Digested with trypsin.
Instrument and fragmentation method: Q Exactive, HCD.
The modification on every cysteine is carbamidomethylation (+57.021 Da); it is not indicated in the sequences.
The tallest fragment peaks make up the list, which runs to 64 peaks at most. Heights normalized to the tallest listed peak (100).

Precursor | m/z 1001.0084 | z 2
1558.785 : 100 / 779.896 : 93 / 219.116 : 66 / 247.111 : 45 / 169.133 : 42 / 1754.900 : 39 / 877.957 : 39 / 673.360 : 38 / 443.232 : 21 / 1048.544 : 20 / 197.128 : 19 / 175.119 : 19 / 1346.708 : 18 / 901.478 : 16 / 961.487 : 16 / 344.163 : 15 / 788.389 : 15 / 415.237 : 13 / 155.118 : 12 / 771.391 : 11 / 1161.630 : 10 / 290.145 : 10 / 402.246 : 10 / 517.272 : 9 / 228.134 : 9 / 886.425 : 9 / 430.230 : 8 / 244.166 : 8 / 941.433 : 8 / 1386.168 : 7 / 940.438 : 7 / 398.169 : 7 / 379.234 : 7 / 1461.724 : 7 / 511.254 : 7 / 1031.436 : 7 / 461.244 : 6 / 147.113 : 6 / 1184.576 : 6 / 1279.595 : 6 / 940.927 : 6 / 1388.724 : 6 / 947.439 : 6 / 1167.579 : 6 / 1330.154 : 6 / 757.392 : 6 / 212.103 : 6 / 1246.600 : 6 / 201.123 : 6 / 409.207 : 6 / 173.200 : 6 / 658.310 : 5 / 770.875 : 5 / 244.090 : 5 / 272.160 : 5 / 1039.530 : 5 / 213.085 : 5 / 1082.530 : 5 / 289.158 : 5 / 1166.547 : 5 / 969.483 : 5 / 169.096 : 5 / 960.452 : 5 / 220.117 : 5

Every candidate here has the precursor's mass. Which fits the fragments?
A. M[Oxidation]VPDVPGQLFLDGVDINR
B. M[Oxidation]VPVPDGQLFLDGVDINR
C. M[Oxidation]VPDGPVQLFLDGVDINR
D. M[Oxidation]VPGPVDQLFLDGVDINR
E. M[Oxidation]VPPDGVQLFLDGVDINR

Best fit: B
Matches (b and y ions) = 14 for A, 18 for B, 13 for C, 13 for D and 13 for E.

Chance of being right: 99%
Identified fragments: 169.133 [int VP-CO] | 175.119 [y1+] | 197.128 [int VP] | 213.085 [int PD] | 219.116 [a2+] | 220.117 [a2+ iso1] | 228.134 [int IN] | 247.111 [b2+] | 289.158 [y2+] | 344.163 [b3+] | 379.234 [b4-CH4SO+] | 398.169 [int PDGQ] | 402.246 [y3+] | 409.207 [int PVPD] | 415.237 [a4+] | 443.232 [b4+] | 511.254 [int PDGQL] | 517.272 [y4+] | 673.360 [y6+] | 779.896 [y14++] | 788.389 [y7+] | 877.957 [y16++] | 901.478 [y8+] | 1048.544 [y9+] | 1082.530 [b10-H2O+] | 1161.630 [y10+] | 1346.708 [y12+] | 1461.724 [y13+] | 1558.785 [y14+] | 1754.900 [y16+]